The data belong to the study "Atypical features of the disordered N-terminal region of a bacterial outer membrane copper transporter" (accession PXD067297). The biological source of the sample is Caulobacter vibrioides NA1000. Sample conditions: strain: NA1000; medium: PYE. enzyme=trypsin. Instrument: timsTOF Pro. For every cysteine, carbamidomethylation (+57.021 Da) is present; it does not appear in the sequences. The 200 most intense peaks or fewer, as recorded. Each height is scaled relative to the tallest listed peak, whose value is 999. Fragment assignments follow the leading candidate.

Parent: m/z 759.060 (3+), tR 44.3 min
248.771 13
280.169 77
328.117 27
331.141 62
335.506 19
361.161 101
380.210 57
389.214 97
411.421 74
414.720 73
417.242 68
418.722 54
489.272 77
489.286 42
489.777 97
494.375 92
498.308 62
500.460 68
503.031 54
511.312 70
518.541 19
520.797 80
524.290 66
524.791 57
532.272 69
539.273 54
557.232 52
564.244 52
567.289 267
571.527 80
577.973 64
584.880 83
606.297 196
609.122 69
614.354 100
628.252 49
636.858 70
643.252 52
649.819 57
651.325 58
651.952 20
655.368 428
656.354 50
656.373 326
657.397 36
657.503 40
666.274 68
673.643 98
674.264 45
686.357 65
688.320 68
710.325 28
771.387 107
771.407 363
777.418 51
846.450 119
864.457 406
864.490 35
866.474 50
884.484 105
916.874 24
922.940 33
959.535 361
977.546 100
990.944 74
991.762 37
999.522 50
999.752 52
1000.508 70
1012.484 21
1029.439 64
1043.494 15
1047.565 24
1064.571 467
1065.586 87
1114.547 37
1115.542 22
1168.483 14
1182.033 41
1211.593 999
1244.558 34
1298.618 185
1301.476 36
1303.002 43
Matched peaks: 417.242 -> y3; 280.169 -> y5 2+; 771.407 -> y7; 884.484 -> y8; 999.522 -> y9; 1114.547 -> y10; 1211.593 -> y11; 606.297 -> y11 2+; 1298.618 -> y12; 649.819 -> y12 2+; 567.289 -> b6; 777.418 -> b8; 389.214 -> b8 2+; 864.457 -> b9; 977.546 -> b10; 489.272 -> b10 2+; 1064.571 -> b11; 866.474 -> y8-H2O; 380.210 -> b8-H2O 2+; 846.450 -> b9-H2O; 959.535 -> b10-H2O; 328.117 -> int(PDD); 1115.542 -> y10 13C
Possible peptides:
  HVAATSPLSLSPDDLDPAAIER: 99%
Theoretical neutral mass: 2274.1492 Da
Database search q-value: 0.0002
Source protein: Elongation factor Ts (tsf, B8GWS2)
Residues: 195-216
Taxon: Caulobacter vibrioides
Peptide ends: one end was not made by the enzyme